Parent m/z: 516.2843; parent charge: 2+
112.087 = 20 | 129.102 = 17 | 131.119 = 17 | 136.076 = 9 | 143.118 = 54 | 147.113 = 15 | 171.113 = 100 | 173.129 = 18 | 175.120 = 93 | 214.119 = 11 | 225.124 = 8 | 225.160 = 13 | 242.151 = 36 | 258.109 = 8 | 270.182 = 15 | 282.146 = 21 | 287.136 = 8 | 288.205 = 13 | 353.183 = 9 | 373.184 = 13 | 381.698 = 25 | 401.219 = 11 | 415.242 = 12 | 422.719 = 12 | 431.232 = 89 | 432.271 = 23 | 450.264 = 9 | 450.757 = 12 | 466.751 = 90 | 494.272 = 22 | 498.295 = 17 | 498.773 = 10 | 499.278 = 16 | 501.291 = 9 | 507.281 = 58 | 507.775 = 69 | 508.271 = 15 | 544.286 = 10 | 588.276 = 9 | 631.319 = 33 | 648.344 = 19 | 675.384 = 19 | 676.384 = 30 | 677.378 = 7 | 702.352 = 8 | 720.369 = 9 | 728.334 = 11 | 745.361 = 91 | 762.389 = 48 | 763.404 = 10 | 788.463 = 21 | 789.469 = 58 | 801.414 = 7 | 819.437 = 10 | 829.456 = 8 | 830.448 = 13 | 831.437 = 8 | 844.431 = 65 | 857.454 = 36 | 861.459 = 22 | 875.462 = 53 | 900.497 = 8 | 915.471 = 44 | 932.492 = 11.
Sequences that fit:
1. VAVNSETRR | 99%
Elemental formula: C41H74N16O15 | Matched intensity: 64% | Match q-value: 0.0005 | Protein: Small ribosomal subunit protein bS16 (rpsP, P62229)
Ions assigned: imm R-NH3 112.09, a2 143.12, b2 171.11, y1 175.12, int VN 214.12, b3 270.18, y6-NH3++ 373.18, y6++ 381.70, y3-NH3 415.24, y7-NH3++ 422.72, y7++ 431.23, y3 432.27, y8++ 466.75, precursor-H2O++ 507.28, precursor-NH3++ 507.78, y4-NH3 544.29, y5-NH3 631.32, y5 648.34, y6-NH3 745.36, y6 762.39, a8 829.46, y7-NH3 844.43, b8 857.45, y7 861.46, y8-NH3 915.47, y8 932.49

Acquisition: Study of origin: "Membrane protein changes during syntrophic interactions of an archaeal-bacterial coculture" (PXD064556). The study covers Nitratidesulfovibrio vulgaris str. Hildenborough and Methanococcus maripaludis S2. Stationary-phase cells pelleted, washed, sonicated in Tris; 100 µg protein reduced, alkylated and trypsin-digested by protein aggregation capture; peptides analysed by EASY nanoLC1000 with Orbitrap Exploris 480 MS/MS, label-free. The enzyme used for digestion was trypsin. Acquisition: HCD on Orbitrap Exploris 480.